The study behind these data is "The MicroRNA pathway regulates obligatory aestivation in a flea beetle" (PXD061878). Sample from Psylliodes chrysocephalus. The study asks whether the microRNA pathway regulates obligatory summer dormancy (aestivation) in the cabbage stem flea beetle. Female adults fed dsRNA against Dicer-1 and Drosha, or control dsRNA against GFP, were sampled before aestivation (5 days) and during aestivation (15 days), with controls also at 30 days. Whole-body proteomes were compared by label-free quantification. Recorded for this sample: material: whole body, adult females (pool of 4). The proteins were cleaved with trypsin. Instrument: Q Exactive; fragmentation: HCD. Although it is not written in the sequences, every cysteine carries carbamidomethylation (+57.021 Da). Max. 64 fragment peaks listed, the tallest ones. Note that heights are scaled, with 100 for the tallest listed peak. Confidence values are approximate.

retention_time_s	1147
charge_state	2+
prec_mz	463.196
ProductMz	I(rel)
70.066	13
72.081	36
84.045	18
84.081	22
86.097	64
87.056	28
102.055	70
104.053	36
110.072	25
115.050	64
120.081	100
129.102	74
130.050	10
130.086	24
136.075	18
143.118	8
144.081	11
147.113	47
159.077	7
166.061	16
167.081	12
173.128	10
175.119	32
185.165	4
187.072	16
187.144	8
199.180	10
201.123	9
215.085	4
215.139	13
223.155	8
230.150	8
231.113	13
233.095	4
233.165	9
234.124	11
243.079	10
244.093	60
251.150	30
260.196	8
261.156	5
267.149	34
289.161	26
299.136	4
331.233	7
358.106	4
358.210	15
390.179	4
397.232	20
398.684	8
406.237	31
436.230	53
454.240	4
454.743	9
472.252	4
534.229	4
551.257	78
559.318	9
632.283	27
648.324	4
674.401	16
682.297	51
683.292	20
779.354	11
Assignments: 175.119 [y1 +R], 289.161 [y2 +N], 436.230 [y3 +F], 551.257 [y4 +D], 682.297 [y5 +M], 115.050 [b2 +GG], 244.093 [b3 +E], 534.229 [y4-17], 87.056 [a2], 84.045 [E-18 immonium], 102.055 [E immonium], 104.053 [M immonium], 120.081 [F immonium]
Suggested sequence: GGEMDFNR (confidence 99%)
PTMs: none
Formula: C37H56N12O14S
Calculated monoisotopic mass: 924.3760 Da
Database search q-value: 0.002
Neutral mass: 924.377 Da
Probable co-eluting peptide: FFCNPNK, 2+, precursor 463.71. Ions: 147.113 [y1], 261.156 [y2], 358.210 [y3], 472.252 [y4], 632.283 [y5], 779.354 [y6]